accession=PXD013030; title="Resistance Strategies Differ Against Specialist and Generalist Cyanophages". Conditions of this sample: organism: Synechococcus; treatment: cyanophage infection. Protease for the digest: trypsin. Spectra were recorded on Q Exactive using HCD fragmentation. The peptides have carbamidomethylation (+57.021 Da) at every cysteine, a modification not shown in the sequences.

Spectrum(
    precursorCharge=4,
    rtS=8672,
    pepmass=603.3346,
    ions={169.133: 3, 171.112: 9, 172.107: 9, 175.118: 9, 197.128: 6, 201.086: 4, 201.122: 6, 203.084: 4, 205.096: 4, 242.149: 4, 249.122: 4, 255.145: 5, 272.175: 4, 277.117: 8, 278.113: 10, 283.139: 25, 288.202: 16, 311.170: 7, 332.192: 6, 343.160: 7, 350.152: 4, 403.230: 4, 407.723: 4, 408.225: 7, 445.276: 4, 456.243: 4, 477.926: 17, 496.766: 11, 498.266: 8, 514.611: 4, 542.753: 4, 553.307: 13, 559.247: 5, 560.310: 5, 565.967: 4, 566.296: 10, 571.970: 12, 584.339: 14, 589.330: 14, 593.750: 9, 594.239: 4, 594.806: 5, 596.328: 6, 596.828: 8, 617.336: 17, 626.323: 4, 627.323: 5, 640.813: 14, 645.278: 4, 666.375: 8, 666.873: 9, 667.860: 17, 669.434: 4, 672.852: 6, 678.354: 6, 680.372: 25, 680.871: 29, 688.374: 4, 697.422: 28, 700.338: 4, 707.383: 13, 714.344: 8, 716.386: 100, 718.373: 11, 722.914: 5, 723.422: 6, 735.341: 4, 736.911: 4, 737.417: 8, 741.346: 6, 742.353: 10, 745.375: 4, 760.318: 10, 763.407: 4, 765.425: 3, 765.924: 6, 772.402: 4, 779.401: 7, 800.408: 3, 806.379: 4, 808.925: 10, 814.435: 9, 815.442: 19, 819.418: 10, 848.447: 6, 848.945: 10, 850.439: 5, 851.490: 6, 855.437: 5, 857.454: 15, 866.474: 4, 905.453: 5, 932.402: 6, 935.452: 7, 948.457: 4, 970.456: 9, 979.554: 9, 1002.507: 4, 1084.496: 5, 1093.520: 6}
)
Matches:
- LKQDVIPGQPTQLSFTATRPGR (prob. 90%)
Modifications: none; Chemical formula: C106H176N32O32; Theoretical neutral mass: 2409.3128 Da; Error: -1.5 ppm; Bonds covered: 10 of 21; Neutral mass: 2409.309 Da; Stretches of unproven order: L1-V5, S14-G21
Explained peaks: 175.118 is y1, 283.139 is PGQ internal, 343.160 is QDV internal, 456.243 is QDVI internal, 477.926 is y13^3, 496.766 is y9^2, 553.307 is y10^2, 571.970 is y16^3, 584.339 is b5, 589.330 is b11^2, 617.336 is y11^2, 667.860 is y12^2, 697.422 is b6, 707.383 is y13-18^2, 716.386 is y13^2, 800.408 is y15-17^2, 808.925 is y15^2, 848.447 is y16-18^2, 848.945 is y16-17^2, 851.490 is b8, 857.454 is y16^2, 979.554 is b9
Probable second peptide in the scan: MAFLDGAPPER (2+), giving 203.084 is b2, 350.152 is b3, 498.266 is y4, 626.323 is y6, 741.346 is y7